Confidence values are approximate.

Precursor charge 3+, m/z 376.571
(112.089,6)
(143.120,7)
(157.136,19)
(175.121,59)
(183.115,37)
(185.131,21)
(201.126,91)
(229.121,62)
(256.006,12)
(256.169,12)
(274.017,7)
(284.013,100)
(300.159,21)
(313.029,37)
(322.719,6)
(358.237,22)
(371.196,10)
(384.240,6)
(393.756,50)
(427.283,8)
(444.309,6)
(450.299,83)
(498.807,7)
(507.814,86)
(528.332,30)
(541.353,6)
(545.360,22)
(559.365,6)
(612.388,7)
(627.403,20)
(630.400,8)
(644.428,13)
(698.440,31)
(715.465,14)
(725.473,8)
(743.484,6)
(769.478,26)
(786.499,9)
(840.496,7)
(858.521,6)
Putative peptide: LDLAAVTLRR
Probability correct: 99%
PTMs: none
Cleavages seen: 8 of 9
Source protein: Endosomal transmembrane epsin interactor 1 (ENTREP1, Q15884)
Protein positions: 302-311
Order taken from the database: L8-R9
Fragment assignments:
imm. R-NH3: 112.089
int. LA-CO: 157.136
y1: 175.121
int. LA: 185.131
a2: 201.126
b2: 229.121
int. LAA: 256.169
int. DLA: 300.159
y5++: 322.719
y6++: 358.237
int. DLAA: 371.196
y7++: 393.756
y3-NH3: 427.283
y3: 444.309
y8++: 450.299
y9-H2O++: 498.807
y9++: 507.814
y4-NH3: 528.332
y4: 545.360
y5-NH3: 627.403
y5: 644.428
y6-NH3: 698.440
y6: 715.465
y7-NH3: 769.478
y7: 786.499

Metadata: Material from Homo sapiens was analysed. The sample was digested using trypsin. Note that fragmentation was by HCD.